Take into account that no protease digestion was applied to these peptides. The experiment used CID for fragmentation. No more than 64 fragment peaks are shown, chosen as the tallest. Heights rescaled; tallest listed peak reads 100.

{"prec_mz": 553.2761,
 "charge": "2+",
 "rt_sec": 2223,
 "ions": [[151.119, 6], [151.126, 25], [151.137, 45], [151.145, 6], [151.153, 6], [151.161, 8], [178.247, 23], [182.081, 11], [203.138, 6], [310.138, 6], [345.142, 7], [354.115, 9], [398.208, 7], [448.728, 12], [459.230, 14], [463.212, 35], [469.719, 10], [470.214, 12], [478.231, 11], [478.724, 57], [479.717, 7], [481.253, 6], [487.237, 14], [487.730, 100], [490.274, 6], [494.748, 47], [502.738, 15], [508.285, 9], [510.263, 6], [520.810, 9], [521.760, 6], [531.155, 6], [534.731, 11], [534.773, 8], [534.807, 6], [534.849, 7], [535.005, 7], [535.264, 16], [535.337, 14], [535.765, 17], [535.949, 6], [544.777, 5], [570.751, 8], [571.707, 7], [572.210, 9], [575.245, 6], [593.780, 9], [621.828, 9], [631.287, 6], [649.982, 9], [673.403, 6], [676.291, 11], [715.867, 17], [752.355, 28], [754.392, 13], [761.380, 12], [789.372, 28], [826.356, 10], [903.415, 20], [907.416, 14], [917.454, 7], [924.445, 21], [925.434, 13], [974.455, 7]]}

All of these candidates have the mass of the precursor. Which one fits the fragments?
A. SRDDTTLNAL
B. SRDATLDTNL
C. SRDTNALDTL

Option A.

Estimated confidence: 0.95
Fragment annotation:
203.138: y2
478.724: b9-H2O^2
487.730: b9^2
575.245: b5
676.291: b6
761.380: a7
789.372: b7
903.415: b8
974.455: b9